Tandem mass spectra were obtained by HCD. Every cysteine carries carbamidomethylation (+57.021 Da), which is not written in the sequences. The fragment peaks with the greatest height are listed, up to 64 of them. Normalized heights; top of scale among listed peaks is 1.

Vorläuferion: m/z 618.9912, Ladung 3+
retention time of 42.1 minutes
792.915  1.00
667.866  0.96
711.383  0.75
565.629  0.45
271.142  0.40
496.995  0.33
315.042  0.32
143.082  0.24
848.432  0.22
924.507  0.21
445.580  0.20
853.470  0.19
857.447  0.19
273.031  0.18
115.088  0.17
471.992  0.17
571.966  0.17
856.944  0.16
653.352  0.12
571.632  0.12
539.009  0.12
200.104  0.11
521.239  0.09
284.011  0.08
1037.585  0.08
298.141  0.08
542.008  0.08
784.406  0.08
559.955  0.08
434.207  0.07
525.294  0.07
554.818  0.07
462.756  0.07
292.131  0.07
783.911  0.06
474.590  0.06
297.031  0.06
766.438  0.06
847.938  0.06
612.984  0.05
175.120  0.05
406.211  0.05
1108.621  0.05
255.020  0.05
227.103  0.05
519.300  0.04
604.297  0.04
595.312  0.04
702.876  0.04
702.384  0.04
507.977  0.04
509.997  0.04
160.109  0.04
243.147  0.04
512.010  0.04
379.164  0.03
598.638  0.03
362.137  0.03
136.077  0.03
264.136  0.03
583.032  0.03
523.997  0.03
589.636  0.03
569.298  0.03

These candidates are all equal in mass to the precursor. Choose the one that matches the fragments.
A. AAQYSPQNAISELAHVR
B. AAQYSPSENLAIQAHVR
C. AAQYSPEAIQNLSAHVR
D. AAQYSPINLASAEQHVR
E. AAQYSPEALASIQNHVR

It is E, AAQYSPEALASIQNHVR. Matches among the b and y ions: 9 for A, 9 for B, 15 for C, 9 for D and 19 for E.

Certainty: firm, 99%
Interpreted peaks: 175.120 -> y1, 525.294 -> y4, 653.352 -> y5, 766.438 -> y6, 853.470 -> y7, 924.507 -> y8, 462.756 -> y8^2, 1037.585 -> y9, 519.300 -> y9^2, 1108.621 -> y10, 554.818 -> y10^2, 667.866 -> y12^2, 711.383 -> y13^2, 792.915 -> y14^2, 856.944 -> y15^2, 571.632 -> y15^3, 595.312 -> y16^3, 143.082 -> b2, 271.142 -> b3, 434.207 -> b4, 521.239 -> b5, 702.384 -> y13-18^2, 702.876 -> y13-17^2, 783.911 -> y14-18^2, 784.406 -> y14-17^2, 847.938 -> y15-18^2, 848.432 -> y15-17^2, 115.088 -> a2, 243.147 -> a3, 406.211 -> a4, 612.984 -> precursor-18^3, 200.104 -> AQ internal, 227.103 -> PE internal, 264.136 -> QY-28 internal, 292.131 -> QY internal, 298.141 -> PEA internal, 379.164 -> QYS internal, 569.298 -> PEALAS internal, 136.077 -> imm. Y, 571.966 -> y15^3 iso1, 857.447 -> y15^2 iso1